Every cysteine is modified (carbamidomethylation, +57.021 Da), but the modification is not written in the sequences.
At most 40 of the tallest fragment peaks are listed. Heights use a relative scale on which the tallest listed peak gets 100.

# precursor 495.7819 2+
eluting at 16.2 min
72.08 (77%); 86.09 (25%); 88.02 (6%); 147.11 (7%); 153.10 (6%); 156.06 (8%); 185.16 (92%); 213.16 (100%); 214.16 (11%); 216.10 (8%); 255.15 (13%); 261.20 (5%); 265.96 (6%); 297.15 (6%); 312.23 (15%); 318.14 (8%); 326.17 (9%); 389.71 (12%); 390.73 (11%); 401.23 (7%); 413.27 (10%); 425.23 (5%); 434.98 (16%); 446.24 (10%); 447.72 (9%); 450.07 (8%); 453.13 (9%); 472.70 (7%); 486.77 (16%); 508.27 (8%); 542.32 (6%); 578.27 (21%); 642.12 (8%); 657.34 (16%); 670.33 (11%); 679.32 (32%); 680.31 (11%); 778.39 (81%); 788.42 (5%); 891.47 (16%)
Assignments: {"y4": 578.27, "y5 +T": 679.32, "y6 +V": 778.39, "y7 +L": 891.47, "y7²⁺": 446.24, "b2 +VL": 213.16, "b3 +V": 312.23, "b4 +T": 413.27, "y3-NH3": 401.23, "a2": 185.16, "precursor-H2O²⁺": 486.77, "immonium V": 72.08, "immonium L/I": 86.09}
Top candidate: VLVTCSRR
ID confidence: strong
Other candidates: n/a
PTMs: only the fixed ones
Chemical formula: C40H75N15O12S
Calculated mass: 989.5440 Da
Precursor mass error: +5.3 ppm
Bonds covered: 4 of 7
Observed mass: 989.549 Da
Order not fixed by the main ion series: C5-R8

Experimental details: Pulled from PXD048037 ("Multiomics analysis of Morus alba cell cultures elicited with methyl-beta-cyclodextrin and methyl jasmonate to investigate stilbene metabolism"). The biological material was derived from Morus alba. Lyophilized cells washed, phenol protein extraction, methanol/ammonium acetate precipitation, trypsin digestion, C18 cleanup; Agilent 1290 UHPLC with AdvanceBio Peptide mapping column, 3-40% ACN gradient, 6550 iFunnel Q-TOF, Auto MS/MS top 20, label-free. Sample details: material: suspension culture cells; extract: total protein, phenol extraction, tryptic digest. The enzyme used for digestion was trypsin. Spectra were recorded on 6550 iFunnel Q-TOF LC/MS using CID fragmentation.